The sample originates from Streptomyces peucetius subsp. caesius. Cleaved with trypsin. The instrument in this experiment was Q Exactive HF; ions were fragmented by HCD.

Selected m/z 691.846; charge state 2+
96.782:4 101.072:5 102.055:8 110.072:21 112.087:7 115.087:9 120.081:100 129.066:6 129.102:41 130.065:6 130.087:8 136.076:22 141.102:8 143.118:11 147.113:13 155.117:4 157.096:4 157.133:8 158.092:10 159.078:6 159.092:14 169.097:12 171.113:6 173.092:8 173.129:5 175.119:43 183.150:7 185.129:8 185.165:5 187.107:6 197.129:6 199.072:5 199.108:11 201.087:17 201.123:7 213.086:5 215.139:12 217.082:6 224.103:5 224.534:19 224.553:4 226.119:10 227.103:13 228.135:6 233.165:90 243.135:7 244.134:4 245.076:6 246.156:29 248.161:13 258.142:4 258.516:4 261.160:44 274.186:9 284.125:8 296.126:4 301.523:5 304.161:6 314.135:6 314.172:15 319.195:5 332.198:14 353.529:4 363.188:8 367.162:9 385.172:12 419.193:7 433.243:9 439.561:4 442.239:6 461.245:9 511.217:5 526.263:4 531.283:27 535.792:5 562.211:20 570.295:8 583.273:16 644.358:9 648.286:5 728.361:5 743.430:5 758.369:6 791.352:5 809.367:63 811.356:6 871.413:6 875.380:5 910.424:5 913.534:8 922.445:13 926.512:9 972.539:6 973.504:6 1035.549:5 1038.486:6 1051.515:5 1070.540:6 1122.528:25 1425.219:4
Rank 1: FIAELPEGYDTK - secure
Formula: C64H95N13O21; Monoisotopic mass: 1381.6765 Da; Share of listed intensity explained: 46%; Neutral mass: 1381.677 Da; Order not shown by the fragments: F1-I2, P6-E7, G8-Y9
Fragment assignments:
120.081  immonium F
233.165  a2
809.367  y7
261.160  b2
129.102  y1-H2O
1122.528  y10
136.076  immonium Y
562.211  int. PEGYD
583.273  y5
314.172  int. IAE
332.198  b3
922.445  y8
248.161  y2
147.113  y1
461.245  b4
433.243  a4
102.055  immonium E
363.188  y3
284.125  int. PEG
130.087  y1-NH3
791.352  y7-H2O